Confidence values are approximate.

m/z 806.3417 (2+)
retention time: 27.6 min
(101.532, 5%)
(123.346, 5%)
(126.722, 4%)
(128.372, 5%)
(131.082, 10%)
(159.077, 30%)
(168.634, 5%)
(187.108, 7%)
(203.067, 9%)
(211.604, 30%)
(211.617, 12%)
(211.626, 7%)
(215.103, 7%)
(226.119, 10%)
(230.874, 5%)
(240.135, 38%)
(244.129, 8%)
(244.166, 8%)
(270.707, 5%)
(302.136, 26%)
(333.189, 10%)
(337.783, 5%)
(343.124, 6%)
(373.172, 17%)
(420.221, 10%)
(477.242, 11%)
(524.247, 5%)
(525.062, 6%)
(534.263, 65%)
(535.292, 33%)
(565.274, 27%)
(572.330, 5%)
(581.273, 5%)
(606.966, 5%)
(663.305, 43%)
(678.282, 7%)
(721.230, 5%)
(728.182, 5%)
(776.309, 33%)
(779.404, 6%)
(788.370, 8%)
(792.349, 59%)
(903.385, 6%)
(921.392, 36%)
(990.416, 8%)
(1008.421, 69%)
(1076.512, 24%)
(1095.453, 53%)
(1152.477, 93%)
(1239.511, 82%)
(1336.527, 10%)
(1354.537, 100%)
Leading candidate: ASVDSGSSEEQ[+0.9840]GGSSRA 99%
Elemental formula: C60H98N20O32; Monoisotopic mass: 1610.6656 Da; Precursor mass error: +2.0 ppm; Intensity explained: 73%; Cleavages seen: 13 of 16; Protein: Polymeric immunoglobulin receptor (PIGR, P01833); Taxon: Homo sapiens; Order taken from the database: A1-S2, S15-A17
Peak assignments: {"131.082": "a2", "159.077": "b2", "187.108": "int. SV", "203.067": "int. DS", "215.103": "int. VD", "240.135": "b3-H2O", "302.136": "int. SVD", "333.189": "y3", "373.172": "b4", "420.221": "y4", "477.242": "y5", "534.263": "y6", "663.305": "y7", "792.349": "y8", "903.385": "y9-H2O", "921.392": "y9", "990.416": "y10-H2O", "1008.421": "y10", "1095.453": "y11", "1152.477": "y12", "1239.511": "y13", "1336.527": "y14-H2O", "1354.537": "y14"}

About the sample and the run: Material from Homo sapiens was analysed. Experimental condition: material: stimulated saliva; extract: LysC and trypsin digest; method: nano-LC C18 reversed phase, Q Exactive HF, top12 DDA HCD. Dissociation method: HCD.